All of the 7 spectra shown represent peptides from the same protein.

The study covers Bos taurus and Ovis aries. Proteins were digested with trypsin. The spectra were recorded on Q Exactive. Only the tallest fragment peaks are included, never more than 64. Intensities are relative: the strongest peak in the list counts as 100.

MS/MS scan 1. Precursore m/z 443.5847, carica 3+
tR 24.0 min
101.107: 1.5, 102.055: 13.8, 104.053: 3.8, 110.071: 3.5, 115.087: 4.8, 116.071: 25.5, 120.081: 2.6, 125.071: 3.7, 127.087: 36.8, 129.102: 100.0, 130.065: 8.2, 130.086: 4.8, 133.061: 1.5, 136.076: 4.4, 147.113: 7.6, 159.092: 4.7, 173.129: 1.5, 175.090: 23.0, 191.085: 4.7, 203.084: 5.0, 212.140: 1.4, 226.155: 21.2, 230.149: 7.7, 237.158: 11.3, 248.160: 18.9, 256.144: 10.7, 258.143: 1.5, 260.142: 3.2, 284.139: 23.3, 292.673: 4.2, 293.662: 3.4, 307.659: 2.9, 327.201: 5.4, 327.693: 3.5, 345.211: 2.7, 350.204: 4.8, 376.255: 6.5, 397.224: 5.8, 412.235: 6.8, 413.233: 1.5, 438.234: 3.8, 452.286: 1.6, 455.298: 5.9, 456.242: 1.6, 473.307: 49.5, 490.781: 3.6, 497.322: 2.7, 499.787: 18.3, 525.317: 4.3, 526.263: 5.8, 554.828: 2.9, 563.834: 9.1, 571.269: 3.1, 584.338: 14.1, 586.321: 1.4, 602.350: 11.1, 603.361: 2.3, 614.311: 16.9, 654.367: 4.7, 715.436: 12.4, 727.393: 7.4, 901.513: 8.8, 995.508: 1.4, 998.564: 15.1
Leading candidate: AMKPWIQ(+0.98)PKTK
Match probability: 99%
Fragment ions: 147.113: y1, 248.160: y2, 376.255: y3, 473.307: y4, 237.158: y4(2+), 602.350: y5, 715.436: y6, 901.513: y7, 998.564: y8, 499.787: y8(2+), 563.834: y9(2+), 203.084: b2, 614.311: b5, 307.659: b5(2+), 727.393: b6, 129.102: y1-H2O, 130.086: y1-NH3, 230.149: y2-H2O, 116.071: y2-NH3(2+), 455.298: y4-H2O, 584.338: y5-H2O, 292.673: y5-H2O(2+), 490.781: y8-H2O(2+), 554.828: y9-H2O(2+), 175.090: a2, 226.155: KP internal, 256.144: PW-CO internal, 260.142: MK internal, 284.139: PW internal, 327.201: PKT internal, 397.224: PWI internal, 412.235: KPW internal, 456.242: Q(+0.98)PKT internal, 525.317: KPWI internal, 526.263: PWIQ(+0.98) internal, 101.107: immonium K, 104.053: immonium M, 159.092: immonium W

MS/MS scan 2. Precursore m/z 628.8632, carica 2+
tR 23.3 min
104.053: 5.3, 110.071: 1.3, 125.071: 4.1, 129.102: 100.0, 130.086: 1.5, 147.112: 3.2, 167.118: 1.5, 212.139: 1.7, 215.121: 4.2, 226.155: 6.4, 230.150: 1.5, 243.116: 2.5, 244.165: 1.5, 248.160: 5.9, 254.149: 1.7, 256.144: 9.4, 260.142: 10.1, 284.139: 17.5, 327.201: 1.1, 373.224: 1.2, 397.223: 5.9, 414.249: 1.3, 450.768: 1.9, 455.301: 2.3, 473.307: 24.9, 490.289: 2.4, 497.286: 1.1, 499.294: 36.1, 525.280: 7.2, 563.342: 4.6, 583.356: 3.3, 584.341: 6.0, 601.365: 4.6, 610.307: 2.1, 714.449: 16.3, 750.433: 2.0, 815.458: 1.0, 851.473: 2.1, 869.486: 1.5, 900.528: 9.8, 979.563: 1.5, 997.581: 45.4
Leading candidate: MKPWIQPKTK
Match probability: 99%
Fragment ions: 147.112: y1, 248.160: y2, 473.307: y4, 601.365: y5, 714.449: y6, 900.528: y7, 450.768: y7(2+), 997.581: y8, 499.294: y8(2+), 563.342: y9(2+), 260.142: b2, 129.102: y1-H2O, 130.086: y1-NH3, 230.150: y2-H2O, 455.301: y4-H2O, 583.356: y5-H2O, 584.341: y5-NH3, 979.563: y8-H2O, 490.289: y8-H2O(2+), 243.116: b2-NH3, 226.155: KP internal, 256.144: PW-CO internal, 284.139: PW internal, 327.201: PKT internal, 397.223: PWI internal, 525.280: PWIQ internal, 750.433: PWIQPK internal, 104.053: immonium M

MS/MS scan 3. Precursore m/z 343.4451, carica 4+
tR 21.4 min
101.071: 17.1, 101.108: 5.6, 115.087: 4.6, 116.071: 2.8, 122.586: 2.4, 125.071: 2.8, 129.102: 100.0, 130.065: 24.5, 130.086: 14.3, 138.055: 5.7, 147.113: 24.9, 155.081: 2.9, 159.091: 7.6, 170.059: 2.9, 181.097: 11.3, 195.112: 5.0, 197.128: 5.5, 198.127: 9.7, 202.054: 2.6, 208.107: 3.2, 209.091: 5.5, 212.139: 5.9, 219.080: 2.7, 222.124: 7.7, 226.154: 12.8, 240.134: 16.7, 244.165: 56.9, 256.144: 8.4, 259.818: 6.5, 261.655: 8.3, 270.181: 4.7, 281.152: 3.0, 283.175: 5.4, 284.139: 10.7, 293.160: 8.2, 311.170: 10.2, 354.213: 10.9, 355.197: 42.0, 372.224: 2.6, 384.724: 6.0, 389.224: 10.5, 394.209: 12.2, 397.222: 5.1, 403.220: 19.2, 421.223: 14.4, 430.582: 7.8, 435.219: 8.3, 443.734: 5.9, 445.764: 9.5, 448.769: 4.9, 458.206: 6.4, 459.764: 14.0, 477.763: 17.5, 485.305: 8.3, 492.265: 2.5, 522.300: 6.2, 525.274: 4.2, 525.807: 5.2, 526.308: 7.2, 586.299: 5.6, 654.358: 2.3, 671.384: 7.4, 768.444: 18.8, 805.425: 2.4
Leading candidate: QKAM(+15.99)KPWIQPK
Match probability: 99%
Fragment ions: 147.113: y1, 244.165: y2, 122.586: y2(2+), 372.224: y3, 485.305: y4, 671.384: y5, 768.444: y6, 384.724: y6(2+), 448.769: y7(2+), 443.734: b7(2+), 129.102: y1-H2O, 130.086: y1-NH3, 226.154: y2-H2O, 354.213: y3-H2O, 355.197: y3-NH3, 654.358: y5-NH3, 240.134: b2-NH3, 311.170: b3-NH3, 458.206: b4-NH3, 586.299: b5-NH3, 293.160: b5-H2O(2+), 435.219: b7-NH3(2+), 101.071: a1, 397.222: PWI internal, 101.108: immonium K, 159.091: immonium W

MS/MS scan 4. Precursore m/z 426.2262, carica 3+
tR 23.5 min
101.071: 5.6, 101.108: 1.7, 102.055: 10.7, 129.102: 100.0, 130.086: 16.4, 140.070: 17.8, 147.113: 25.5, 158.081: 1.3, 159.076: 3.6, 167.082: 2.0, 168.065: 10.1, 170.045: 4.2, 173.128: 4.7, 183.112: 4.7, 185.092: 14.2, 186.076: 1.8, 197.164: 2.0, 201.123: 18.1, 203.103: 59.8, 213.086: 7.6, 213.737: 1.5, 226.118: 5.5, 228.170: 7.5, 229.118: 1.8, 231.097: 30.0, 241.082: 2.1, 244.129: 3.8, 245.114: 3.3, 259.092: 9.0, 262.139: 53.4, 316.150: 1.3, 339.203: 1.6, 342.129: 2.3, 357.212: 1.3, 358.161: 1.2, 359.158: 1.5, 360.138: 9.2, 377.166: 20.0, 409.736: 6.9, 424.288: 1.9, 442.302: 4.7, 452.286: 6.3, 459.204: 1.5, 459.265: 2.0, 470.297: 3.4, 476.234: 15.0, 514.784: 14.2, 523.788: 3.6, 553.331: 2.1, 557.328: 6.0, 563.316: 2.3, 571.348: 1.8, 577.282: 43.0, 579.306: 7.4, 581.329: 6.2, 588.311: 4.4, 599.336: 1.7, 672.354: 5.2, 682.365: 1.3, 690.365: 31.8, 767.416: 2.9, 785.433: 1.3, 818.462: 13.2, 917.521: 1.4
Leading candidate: TEEVKITVDDK
Match probability: 99%
Fragment ions: 147.113: y1, 262.139: y2, 377.166: y3, 476.234: y4, 577.282: y5, 690.365: y6, 818.462: y7, 409.736: y7(2+), 917.521: y8, 459.265: y8(2+), 523.788: y9(2+), 588.311: y10(2+), 231.097: b2, 360.138: b3, 459.204: b4, 129.102: y1-H2O, 130.086: y1-NH3, 244.129: y2-H2O, 245.114: y2-NH3, 359.158: y3-H2O, 672.354: y6-H2O, 514.784: y9-H2O(2+), 579.306: y10-H2O(2+), 213.086: b2-H2O, 342.129: b3-H2O, 203.103: a2, 173.128: TV-CO internal, 183.112: TV-H2O internal, 201.123: TV internal, 228.170: VK internal, 229.118: EV internal, 241.082: EE-H2O internal, 259.092: EE internal, 316.150: TVD internal, 339.203: EVK-H2O internal, 357.212: EVK internal, 358.161: EEV internal, 442.302: VKIT internal, 470.297: EVKI internal, 101.108: immonium K, 102.055: immonium E

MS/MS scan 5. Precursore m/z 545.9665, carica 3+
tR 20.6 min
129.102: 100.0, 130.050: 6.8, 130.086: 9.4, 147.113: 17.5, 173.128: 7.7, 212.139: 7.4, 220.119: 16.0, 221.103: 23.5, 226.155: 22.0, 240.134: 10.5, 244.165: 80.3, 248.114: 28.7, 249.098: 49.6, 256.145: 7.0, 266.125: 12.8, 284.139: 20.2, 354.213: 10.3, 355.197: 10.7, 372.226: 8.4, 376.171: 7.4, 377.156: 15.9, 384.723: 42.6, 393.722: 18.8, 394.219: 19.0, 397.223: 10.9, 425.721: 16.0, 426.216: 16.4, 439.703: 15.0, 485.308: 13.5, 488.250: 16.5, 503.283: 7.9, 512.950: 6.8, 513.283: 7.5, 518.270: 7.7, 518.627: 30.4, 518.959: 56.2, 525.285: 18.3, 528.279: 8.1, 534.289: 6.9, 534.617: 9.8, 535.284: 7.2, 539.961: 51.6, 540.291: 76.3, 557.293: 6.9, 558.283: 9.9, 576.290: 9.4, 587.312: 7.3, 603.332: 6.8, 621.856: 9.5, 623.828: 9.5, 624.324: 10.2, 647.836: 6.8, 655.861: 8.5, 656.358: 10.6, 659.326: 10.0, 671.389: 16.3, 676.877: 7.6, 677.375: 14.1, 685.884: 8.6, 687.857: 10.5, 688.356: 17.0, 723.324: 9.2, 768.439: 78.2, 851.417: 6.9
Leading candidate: QHQKAM(+15.99)KPWIQPK
Match probability: 99%
Fragment ions: 147.113: y1, 244.165: y2, 372.226: y3, 485.308: y4, 671.389: y5, 768.439: y6, 384.723: y6(2+), 621.856: y10(2+), 685.884: y11(2+), 266.125: b2, 576.290: b9(2+), 129.102: y1-H2O, 130.086: y1-NH3, 226.155: y2-H2O, 354.213: y3-H2O, 355.197: y3-NH3, 677.375: y11-NH3(2+), 248.114: b2-H2O, 249.098: b2-NH3, 376.171: b3-H2O, 377.156: b3-NH3, 723.324: b6-NH3, 851.417: b7-NH3, 425.721: b7-H2O(2+), 426.216: b7-NH3(2+), 623.828: b10-H2O(2+), 624.324: b10-NH3(2+), 687.857: b11-H2O(2+), 688.356: b11-NH3(2+), 539.961: p-H2O(3+), 540.291: p-NH3(3+), 256.145: PW-CO internal, 284.139: PW internal, 394.219: HQK internal, 397.223: PWI internal, 525.285: PWIQ internal

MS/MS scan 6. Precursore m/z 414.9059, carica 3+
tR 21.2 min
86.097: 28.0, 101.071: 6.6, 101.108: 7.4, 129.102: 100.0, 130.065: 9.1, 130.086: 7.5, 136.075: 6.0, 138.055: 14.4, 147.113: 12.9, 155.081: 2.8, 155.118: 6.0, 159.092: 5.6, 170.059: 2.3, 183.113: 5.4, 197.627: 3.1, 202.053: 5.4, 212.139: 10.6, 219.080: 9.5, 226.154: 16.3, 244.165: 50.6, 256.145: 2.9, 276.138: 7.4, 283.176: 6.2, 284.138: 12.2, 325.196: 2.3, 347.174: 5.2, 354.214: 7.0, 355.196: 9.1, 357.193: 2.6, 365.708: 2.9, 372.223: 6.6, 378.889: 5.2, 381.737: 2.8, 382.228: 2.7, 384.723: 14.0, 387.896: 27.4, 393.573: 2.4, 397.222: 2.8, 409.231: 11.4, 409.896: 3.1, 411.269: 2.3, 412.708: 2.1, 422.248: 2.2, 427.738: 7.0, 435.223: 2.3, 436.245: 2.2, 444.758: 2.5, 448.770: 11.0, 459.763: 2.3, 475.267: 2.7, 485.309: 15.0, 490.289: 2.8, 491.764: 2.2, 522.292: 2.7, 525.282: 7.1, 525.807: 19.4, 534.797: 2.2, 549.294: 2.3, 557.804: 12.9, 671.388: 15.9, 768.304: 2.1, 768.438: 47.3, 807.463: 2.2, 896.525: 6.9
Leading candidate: KAM(+15.99)KPWIQPK
Match probability: 99%
Fragment ions: 147.113: y1, 244.165: y2, 372.223: y3, 485.309: y4, 671.388: y5, 768.438: y6, 384.723: y6(2+), 896.525: y7, 448.770: y7(2+), 522.292: y8(2+), 557.804: y9(2+), 347.174: b3, 475.267: b4, 436.245: b7(2+), 129.102: y1-H2O, 130.086: y1-NH3, 226.154: y2-H2O, 354.214: y3-H2O, 355.196: y3-NH3, 490.289: y8-CH4SO(2+), 525.807: y9-CH4SO(2+), 549.294: y9-NH3(2+), 183.113: b2-NH3, 283.176: b3-CH4SO, 411.269: b4-CH4SO, 427.738: b7-NH3(2+), 491.764: b8-NH3(2+), 101.108: a1, 393.573: p-CH4SO(3+), 409.231: p-NH3(3+), 219.080: AM(+15.99) internal, 256.145: PW-CO internal, 276.138: M(+15.99)K internal, 284.138: PW internal, 397.222: PWI internal, 525.282: PWIQ internal, 86.097: immonium L/I, 101.071: immonium Q, 159.092: immonium W

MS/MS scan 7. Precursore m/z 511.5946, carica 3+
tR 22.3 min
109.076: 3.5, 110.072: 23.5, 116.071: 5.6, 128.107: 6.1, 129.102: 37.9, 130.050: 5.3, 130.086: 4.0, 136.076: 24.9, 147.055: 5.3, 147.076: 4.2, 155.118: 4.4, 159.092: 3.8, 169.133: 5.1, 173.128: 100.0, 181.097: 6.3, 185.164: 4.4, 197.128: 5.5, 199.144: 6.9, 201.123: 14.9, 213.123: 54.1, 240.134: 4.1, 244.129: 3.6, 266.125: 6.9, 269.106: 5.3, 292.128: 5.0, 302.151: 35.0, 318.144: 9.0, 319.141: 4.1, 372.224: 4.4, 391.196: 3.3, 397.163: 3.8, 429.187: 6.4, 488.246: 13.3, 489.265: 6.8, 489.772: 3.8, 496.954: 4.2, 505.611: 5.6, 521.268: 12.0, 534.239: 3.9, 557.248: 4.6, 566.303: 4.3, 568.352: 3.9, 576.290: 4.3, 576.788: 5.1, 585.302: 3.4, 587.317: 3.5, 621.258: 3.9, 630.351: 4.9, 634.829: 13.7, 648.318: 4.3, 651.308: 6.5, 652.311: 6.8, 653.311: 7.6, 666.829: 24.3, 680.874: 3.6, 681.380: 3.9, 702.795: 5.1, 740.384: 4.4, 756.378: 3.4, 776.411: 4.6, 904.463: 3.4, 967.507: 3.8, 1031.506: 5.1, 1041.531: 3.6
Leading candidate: TVYQHQKAM(+15.99)KPW
Match probability: 98%
Fragment ions: 302.151: y2, 648.318: y5, 776.411: y6, 904.463: y7, 1041.531: y8, 521.268: y8(2+), 585.302: y9(2+), 666.829: y10(2+), 201.123: b2, 576.788: y9-NH3(2+), 634.829: y10-CH4SO(2+), 173.128: a2, 266.125: QH internal, 292.128: YQ internal, 391.196: VYQ internal, 429.187: YQH internal, 557.248: YQHQ internal, 110.072: immonium H, 136.076: immonium Y, 159.092: immonium W

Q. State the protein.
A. Alpha-S2-casein (CSN1S2, P02663, Bos taurus).

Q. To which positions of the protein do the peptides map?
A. TEEVKITVDDK (81-91), TVYQHQKAMKPW (197-208), QHQKAMKPWIQPK (200-212), QKAMKPWIQPK (202-212), KAMKPWIQPK (203-212), AMKPWIQPKTK (204-214), MKPWIQPKTK (205-214).

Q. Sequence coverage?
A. 13% of the sequence (29 out of 222 residues).